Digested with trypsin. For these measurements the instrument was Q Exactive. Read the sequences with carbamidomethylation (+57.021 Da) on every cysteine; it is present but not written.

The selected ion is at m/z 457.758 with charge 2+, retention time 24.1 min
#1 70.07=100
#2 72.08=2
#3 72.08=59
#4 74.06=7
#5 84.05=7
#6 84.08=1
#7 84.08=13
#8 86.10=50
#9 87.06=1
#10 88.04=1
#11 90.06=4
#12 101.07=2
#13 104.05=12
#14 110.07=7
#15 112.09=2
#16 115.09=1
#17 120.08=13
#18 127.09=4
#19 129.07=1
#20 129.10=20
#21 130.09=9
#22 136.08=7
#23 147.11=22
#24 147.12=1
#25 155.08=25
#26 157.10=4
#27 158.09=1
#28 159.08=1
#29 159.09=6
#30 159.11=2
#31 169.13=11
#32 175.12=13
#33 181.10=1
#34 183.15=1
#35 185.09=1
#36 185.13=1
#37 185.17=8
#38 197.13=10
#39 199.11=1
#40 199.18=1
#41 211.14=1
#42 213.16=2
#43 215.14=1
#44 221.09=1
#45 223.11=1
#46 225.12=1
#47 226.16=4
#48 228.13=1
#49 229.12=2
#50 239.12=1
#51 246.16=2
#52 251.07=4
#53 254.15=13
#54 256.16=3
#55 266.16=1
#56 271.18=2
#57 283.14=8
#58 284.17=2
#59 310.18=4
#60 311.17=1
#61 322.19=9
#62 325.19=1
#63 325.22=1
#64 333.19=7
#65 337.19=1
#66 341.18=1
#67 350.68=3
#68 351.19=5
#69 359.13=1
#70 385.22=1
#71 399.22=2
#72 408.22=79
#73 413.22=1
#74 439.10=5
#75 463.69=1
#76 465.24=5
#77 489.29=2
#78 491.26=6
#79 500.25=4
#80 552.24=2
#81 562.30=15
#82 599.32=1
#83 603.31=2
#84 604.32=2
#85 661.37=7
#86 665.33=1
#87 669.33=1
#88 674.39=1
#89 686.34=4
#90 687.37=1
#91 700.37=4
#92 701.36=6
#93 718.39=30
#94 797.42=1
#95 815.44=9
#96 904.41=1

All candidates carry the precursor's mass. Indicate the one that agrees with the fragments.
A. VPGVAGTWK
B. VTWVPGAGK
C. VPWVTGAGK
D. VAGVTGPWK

Choose A, VPGVAGTWK. Tally of matched b and y ions: 10 for A, 3 for B, 5 for C and 5 for D.

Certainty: 99%
Identified fragments:
- 70.07: immonium P
- 72.08: immonium V
- 74.06: immonium T
- 84.08: immonium K-NH3
- 101.07: internal AG-CO
- 127.09: internal PG-CO
- 129.07: internal AG
- 129.10: y1-H2O
- 130.09: y1-NH3
- 147.11: y1
- 155.08: internal PG
- 157.10: internal GV
- 159.08: internal GT
- 159.09: immonium W
- 169.13: a2
- 197.13: b2
- 226.16: a3
- 228.13: internal GVA
- 254.15: b3
- 325.19: internal PGVA
- 333.19: y2
- 351.19: y7-NH3 2+
- 399.22: y8-H2O 2+
- 408.22: y8 2+
- 491.26: y4
- 562.30: y5
- 661.37: y6
- 701.36: y7-NH3
- 718.39: y7
- 815.44: y8